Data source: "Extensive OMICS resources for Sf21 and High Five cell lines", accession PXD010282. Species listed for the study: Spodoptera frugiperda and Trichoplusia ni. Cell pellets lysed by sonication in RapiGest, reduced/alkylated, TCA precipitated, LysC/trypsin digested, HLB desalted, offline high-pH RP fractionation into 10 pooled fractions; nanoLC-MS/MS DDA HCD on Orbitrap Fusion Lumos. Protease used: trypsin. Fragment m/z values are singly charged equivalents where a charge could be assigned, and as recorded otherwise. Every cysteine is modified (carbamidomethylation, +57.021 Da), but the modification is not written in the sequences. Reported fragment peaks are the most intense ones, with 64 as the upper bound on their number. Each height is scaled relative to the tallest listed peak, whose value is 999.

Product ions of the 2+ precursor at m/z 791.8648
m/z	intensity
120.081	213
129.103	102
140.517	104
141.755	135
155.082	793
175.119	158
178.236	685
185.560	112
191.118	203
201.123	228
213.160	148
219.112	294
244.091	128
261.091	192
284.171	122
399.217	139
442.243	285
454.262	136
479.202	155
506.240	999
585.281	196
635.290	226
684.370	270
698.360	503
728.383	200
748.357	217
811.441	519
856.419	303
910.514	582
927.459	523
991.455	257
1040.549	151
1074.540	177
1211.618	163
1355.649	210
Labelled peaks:
175.12  y1
506.24  y4
635.29  y5
748.36  y6
991.46  y8
219.11  b2
479.20  b4
442.24  y4-CH4SO
684.37  y6-CH4SO
927.46  y8-CH4SO
191.12  a2
120.08  imm. F
Peptide candidates:
1. FAMELNELEPSM[+15.9949]R, probability 0.99
Mods: oxidation on M12; Chemical formula: C67H107N17O23S2; Precursor mass error: -1.1 ppm; Bond coverage: 7 of 12; Precursor neutral mass: 1581.715 Da; Order taken from the database: F1-A2, M3-E4, N6-E7, P10-M12